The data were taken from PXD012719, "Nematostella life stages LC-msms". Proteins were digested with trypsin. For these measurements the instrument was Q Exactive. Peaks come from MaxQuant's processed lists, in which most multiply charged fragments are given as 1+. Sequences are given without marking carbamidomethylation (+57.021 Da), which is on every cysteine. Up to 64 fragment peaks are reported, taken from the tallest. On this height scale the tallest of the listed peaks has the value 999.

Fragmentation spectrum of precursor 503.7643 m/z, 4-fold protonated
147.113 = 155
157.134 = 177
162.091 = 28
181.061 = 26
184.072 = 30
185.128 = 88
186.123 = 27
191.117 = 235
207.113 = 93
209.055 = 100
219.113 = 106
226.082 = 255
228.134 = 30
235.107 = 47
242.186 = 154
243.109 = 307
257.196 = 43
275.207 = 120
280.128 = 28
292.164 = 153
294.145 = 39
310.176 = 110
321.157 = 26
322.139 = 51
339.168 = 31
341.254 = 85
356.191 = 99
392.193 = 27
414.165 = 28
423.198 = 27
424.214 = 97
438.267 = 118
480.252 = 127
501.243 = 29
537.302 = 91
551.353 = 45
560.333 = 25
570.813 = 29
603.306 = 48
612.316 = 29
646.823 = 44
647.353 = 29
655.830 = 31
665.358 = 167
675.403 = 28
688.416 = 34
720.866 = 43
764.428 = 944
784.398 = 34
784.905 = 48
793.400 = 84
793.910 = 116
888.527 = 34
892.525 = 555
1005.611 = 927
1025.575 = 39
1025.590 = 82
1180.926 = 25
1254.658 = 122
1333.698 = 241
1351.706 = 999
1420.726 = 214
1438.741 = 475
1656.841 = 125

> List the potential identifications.
* NQLAFSPNDHTVHIYKK | 0.99

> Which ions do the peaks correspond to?
147.113 -> y1; 157.134 -> internal-LA-CO; 185.128 -> internal-LA; 191.117 -> internal-AF-CO; 207.113 -> internal-FS-CO; 219.113 -> internal-AF; 226.082 -> b2-NH3; 235.107 -> internal-FS; 243.109 -> b2; 257.196 -> y2-H2O; 275.207 -> y2; 292.164 -> internal-YK; 339.168 -> b3-NH3; 356.191 -> b3; 414.165 -> internal-SPND; 438.267 -> y3; 480.252 -> y12³⁺; 551.353 -> y4; 570.813 -> y9²⁺; 688.416 -> y5; 784.398 -> y13-H2O²⁺; 784.905 -> y13-NH3²⁺; 793.400 -> y13²⁺; 888.527 -> y7; 1025.590 -> y8; 1254.658 -> y10; 1333.698 -> y11-H2O; 1351.706 -> y11; 1420.726 -> y12-H2O; 1438.741 -> y12; 1656.841 -> y14

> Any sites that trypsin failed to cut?
The chain stayed uncut after K16, which makes 1.

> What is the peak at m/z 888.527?
mz=888.527; ion=y7; description=the last 7 residues (TVHIYKK), charge 1+

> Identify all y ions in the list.
y1, y2, y3, y4, y5, y7, y8, y9, y10, y11, y12, y13 and y14.

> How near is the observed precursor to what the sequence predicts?
That is an error of +0.3 ppm, since the calculated m/z is 503.7642.